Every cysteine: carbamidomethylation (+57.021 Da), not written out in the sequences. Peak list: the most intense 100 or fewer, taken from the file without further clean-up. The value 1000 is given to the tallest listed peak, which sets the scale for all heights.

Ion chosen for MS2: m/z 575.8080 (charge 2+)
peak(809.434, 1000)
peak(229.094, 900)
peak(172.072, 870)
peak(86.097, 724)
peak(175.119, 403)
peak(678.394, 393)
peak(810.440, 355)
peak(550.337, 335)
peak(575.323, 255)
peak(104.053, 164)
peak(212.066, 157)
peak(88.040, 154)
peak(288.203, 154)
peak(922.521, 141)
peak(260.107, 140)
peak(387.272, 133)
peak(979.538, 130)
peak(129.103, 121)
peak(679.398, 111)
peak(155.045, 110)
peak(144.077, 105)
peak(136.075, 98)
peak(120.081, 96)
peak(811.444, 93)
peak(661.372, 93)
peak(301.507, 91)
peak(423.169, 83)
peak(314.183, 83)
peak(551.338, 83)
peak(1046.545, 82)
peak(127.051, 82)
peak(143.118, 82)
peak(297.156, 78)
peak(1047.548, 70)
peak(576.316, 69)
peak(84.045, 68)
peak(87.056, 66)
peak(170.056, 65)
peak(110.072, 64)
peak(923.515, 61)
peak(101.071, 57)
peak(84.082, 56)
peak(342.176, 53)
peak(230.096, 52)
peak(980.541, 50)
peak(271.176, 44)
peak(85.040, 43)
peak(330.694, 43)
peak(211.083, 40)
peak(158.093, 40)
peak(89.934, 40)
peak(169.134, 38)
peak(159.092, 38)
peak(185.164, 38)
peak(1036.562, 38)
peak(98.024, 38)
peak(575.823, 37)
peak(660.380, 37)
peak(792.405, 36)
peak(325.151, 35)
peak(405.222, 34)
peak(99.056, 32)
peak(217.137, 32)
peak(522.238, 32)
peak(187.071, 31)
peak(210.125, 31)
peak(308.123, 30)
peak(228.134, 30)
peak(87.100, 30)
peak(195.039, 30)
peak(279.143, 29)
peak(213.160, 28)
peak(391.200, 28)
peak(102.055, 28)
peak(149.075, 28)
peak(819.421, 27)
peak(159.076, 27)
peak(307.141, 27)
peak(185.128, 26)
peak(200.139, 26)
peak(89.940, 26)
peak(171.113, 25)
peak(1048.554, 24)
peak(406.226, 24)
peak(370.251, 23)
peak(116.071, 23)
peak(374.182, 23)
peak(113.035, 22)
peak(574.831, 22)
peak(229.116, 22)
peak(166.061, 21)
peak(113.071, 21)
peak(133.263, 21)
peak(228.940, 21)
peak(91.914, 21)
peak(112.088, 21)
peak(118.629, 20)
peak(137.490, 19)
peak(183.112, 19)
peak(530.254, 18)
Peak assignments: y1 at 175.119, y2 at 288.203, y3 at 387.272, y4 at 550.337, y5 at 678.394, y6 at 809.434, y6²⁺ at 405.222, y7 at 922.521, y8 at 979.538, y9 at 1036.562, b2 at 172.072, b3 at 229.094, b4 at 342.176, y1-NH3 at 158.093, y2-NH3 at 271.176, y5-NH3 at 661.372, y6-NH3 at 792.405, b2-NH3 at 155.045, b3-H2O at 211.083, b3-NH3 at 212.066, b4-NH3 at 325.151, a1 at 87.056, a2 at 144.077, a4 at 314.183, internal-GI-CO at 143.118, internal-GI at 171.113, internal-VL-CO at 185.164, internal-VL at 213.160, internal-GGI at 228.134, internal-MQ at 260.107, internal-QYV at 391.200, internal-MQY at 423.169, internal-MQYV at 522.238, immonium Q-NH3 at 84.045, immonium L/I at 86.097, immonium Q at 101.071, immonium M at 104.053, immonium R-NH3 at 112.088, immonium Y at 136.075, immonium L/I+i at 87.100, b3+i at 230.096, y4+i at 551.338, y5+i at 679.398, y6+i at 810.440, y6+2i at 811.444, y8+i at 980.541
Best candidate: NGGIMQYVLR [99%]
Modified residues: none
Explained intensity: 76%
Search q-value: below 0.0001
Organism: Streptomyces peucetius

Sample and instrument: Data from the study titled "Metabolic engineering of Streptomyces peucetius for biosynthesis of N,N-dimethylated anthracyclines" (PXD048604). Material from Streptomyces peucetius subsp. caesius was analysed. The sample was digested using trypsin. How were the spectra acquired? On Q Exactive HF, using HCD.